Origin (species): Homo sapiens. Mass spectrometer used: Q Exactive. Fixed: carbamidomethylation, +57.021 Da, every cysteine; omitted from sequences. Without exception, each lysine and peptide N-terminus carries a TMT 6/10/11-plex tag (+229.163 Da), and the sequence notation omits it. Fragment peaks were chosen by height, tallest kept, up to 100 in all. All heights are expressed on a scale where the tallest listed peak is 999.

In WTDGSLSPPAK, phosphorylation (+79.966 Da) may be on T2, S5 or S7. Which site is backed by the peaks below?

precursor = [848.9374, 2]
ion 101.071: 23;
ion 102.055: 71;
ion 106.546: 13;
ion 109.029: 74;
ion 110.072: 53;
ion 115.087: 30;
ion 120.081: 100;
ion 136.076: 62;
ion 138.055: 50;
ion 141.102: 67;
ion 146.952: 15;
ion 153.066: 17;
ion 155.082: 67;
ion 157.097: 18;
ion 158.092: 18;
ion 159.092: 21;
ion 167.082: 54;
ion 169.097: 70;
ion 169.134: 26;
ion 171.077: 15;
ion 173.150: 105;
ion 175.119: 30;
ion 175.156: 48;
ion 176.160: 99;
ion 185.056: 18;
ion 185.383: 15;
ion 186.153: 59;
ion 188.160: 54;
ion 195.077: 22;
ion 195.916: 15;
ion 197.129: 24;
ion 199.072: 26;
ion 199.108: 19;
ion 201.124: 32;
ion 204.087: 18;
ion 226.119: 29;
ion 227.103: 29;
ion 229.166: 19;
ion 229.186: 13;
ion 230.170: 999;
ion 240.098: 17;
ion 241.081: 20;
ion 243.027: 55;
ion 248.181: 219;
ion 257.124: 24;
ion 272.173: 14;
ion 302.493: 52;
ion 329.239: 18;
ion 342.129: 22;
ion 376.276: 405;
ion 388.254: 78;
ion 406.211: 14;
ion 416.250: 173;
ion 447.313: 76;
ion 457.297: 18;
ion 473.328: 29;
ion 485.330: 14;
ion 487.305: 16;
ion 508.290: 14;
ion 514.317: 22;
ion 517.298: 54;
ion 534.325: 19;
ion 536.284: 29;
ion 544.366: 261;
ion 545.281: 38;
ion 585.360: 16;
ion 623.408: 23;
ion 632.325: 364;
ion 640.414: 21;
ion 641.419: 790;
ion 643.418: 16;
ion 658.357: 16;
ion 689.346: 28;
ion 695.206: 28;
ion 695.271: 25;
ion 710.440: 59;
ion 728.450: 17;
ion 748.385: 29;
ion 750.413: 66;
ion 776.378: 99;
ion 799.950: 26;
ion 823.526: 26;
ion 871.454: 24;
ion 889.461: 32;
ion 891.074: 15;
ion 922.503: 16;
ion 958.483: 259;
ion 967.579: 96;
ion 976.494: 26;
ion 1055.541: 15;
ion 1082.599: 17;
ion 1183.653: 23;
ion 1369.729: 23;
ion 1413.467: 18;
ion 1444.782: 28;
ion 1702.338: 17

The modified site is S7, giving WTDGSLS[+79.9663]PPAK. S7, not S5, is consistent with b5 at 776.378 and b6 at 889.461. The ion evidence from b2 at 517.298, b5 at 776.378 and b6 at 889.461 matches a modified S7 and not a modification on T2.

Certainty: very strong
Identified fragments: 376.276 y1, 447.313 y2, 544.366 y3, 641.419 y4, 416.250 b1, 517.298 b2, 632.325 b3, 689.346 b4, 776.378 b5, 889.461 b6, 623.408 y4-H2O, 710.440 y5-H3PO4, 823.526 y6-H3PO4, 967.579 y8-H3PO4, 1082.599 y9-H3PO4, 1183.653 y10-H3PO4, 871.454 b6-H2O, 958.483 b7-H3PO4, 1055.541 b8-H3PO4, 388.254 a1, 748.385 a5, 799.950 precursor-H3PO4(2+), 141.102 internal-PA-CO, 169.097 internal-PA, 201.124 internal-SL, 159.092 imm(W), 230.170 intact tag